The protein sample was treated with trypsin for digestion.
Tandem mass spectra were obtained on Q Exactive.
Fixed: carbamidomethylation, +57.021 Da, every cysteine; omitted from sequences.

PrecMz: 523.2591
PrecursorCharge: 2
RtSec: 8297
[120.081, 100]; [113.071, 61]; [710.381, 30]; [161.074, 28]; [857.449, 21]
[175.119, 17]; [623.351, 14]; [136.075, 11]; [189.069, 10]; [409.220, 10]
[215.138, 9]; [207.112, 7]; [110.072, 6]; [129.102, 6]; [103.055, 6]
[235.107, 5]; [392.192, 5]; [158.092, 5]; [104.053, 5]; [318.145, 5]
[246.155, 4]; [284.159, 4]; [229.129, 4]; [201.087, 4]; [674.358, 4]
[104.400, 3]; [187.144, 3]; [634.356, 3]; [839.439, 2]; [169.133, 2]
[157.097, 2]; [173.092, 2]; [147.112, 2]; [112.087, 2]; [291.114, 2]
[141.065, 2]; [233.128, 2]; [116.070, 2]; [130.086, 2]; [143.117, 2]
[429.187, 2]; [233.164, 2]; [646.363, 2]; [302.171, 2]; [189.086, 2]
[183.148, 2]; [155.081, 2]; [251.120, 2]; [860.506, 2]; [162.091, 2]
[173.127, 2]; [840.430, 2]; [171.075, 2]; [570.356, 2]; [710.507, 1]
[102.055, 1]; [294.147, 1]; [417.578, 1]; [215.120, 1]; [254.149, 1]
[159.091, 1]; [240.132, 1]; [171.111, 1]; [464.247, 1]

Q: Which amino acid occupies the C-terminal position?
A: R, that is, arginine.

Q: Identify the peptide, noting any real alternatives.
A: GMFSTLYAR 0.99

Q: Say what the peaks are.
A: immonium F (120.08), y6+ (710.38), a2+ (161.07), y7+ (857.45), y1+ (175.12), y5+ (623.35), immonium Y (136.08), b2+ (189.07), y3+ (409.22), int. TL (215.14), int. FS-CO (207.11), int. FS (235.11), y3-NH3+ (392.19), y1-NH3+ (158.09), immonium M (104.05), y2+ (246.16), int. STL-H2O (284.16), y2-NH3+ (229.13), int. TL-CO (187.14), y7-H2O+ (839.44), immonium R-NH3 (112.09), int. STL (302.17), int. ST (189.09), y7-NH3+ (840.43), int. ST-H2O (171.08)

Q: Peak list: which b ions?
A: b2.

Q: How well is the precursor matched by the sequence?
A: theoretical_mz=523.2604; error=-2.5 ppm.

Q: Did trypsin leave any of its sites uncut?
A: Count: 0.

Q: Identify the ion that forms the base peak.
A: The peak at m/z 120.081 is immonium F: the immonium ion of phenylalanine.